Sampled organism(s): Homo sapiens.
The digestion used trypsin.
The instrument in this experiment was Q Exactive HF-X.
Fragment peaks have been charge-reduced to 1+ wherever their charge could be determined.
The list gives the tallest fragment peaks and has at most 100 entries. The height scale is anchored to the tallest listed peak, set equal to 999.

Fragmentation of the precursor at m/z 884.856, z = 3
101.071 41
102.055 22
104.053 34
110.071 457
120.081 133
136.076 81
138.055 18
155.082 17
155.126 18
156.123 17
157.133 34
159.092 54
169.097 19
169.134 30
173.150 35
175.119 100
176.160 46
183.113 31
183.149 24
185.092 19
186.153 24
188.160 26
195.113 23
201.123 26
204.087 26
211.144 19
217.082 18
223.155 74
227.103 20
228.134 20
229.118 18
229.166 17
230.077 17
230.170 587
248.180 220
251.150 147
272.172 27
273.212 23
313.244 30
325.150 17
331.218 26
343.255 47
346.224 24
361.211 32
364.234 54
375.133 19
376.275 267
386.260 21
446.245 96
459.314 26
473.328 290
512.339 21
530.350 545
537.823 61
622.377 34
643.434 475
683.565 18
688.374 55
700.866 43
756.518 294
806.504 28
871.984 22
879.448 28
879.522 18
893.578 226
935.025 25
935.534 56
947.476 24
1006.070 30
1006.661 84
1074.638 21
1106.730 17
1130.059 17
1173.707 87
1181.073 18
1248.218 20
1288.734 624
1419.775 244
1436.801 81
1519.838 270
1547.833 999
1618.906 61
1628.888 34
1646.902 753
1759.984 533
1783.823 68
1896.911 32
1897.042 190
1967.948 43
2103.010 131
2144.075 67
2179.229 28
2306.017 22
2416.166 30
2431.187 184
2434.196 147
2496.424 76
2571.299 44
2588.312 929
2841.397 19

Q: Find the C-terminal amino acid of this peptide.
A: Lysine (K)

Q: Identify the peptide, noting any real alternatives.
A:
- (tmt)-MIK(tmt)NEVDMQVLHLLGPK(tmt): 99%

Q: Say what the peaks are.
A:
376.275,y1+
473.328,y2+
530.350,y3+
643.434,y4+
756.518,y5+
893.578,y6+
1006.661,y7+
361.211,b1+
1074.638,b5+
537.823,b5++
1173.707,b6+
1288.734,b7+
1419.775,b8+
1547.833,b9+
1646.902,b10+
1759.984,b11+
1897.042,b12+
512.339,y3-H2O+
1628.888,b10-H2O+
871.984,b11-NH3++
1519.838,a9+
1618.906,a10+
155.082,int GP
201.123,int EV-CO
223.155,int LH-CO
228.134,int QV
229.118,int EV
251.150,int LH
364.234,int LHL
375.133,int DMQ
101.071,Imm-Q
102.055,Imm-E
104.053,Imm-M
110.071,Imm-H
230.170,cleaved tag